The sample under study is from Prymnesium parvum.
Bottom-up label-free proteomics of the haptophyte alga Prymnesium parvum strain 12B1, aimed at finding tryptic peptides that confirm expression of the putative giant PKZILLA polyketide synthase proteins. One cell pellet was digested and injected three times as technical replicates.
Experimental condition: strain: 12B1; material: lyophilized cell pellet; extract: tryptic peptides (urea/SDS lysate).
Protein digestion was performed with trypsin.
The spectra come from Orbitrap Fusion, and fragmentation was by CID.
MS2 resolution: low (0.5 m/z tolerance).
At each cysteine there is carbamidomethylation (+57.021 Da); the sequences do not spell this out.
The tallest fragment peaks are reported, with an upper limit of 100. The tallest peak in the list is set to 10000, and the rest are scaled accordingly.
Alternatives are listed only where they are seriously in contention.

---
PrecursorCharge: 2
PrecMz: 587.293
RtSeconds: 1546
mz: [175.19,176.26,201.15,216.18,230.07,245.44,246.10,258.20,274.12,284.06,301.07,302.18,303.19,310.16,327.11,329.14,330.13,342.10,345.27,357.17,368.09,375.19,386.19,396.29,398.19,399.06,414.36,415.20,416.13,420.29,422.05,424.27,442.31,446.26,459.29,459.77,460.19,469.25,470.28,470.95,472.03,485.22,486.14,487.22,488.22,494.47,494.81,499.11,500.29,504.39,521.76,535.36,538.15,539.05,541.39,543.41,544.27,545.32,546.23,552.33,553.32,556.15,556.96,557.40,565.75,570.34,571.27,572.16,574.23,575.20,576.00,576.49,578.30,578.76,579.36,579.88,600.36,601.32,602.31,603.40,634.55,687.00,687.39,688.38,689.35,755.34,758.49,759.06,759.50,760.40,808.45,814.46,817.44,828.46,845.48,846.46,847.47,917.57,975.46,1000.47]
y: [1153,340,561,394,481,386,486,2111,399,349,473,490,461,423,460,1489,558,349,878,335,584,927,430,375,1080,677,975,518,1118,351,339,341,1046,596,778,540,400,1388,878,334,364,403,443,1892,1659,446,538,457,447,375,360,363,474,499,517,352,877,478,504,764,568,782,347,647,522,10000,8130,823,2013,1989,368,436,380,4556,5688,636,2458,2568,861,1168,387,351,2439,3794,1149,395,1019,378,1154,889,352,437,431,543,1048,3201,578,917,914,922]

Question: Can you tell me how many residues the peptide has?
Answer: It has 13 residues.

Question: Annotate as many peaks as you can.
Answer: 578.76 (parent-H2O++); 600.36 (y6); 687.39 (y7); 258.20 (b3); 574.23 (b7); 487.22 (b6); 329.14 (b4); 469.25 (b6-H2O); 175.19 (y1); 416.13 (b5 or y4); 398.19 (b5-H2O); 845.48 (y9); 758.49 (y8); 414.36 (y9-H2O++); 345.27 (y3); 556.15 (b7-H2O); 828.46 (y9-NH3); 230.07 (a3); 274.12 (y2); 556.96 (b7-H2O iso1)

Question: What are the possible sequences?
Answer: ADAASASPSAAVR, 99%

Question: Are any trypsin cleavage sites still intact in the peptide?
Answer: None present.

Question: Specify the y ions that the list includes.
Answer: y1, y2, y3, y6, y7, y8 and y9.

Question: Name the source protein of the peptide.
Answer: Protein ENHANCED DISEASE RESISTANCE 2 C-terminal domain-containing protein (AB1Y20_010815, A0AB34IRU1), residues 148 to 160 (shared; other genes: 1).